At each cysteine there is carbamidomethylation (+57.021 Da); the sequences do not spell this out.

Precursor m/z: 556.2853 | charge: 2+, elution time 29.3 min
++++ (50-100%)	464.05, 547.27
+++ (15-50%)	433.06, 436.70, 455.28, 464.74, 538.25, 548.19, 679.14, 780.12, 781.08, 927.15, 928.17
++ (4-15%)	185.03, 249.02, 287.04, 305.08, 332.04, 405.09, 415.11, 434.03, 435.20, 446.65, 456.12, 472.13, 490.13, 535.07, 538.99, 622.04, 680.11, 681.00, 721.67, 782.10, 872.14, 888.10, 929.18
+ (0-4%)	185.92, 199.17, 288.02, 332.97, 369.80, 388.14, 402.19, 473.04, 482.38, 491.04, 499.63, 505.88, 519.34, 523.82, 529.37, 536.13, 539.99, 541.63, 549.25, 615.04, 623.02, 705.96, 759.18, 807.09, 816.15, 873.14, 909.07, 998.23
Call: LAFTGSTETGK, probability 70%; or IAFTGSTETGK, probability 30%
Neutral mass: 1110.556 Da
Fragment matches for the first candidate: 185.03 b2, 287.04 y3-H2O, 305.08 y3, 332.04 b3, 405.09 a4, 415.11 b4-H2O, 433.06 b4, 434.03 y4, 455.28 y9-H2O 2+, 464.05 y9 2+, 472.13 b5-H2O, 490.13 b5, 491.04 b5 iso1, 499.63 y10 2+, 535.07 y5, 536.13 y5 iso1, 547.27 p-H2O 2+, 622.04 y6, 623.02 y6 iso1, 679.14 y7, 680.11 y7 iso1, 780.12 y8, 781.08 y8 iso1, 927.15 y9, 928.17 y9 iso1, 998.23 y10

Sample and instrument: Peptides were generated by digestion with trypsin. Fragmentation was done with CID. Expect fragment mass errors of up to 0.5 m/z.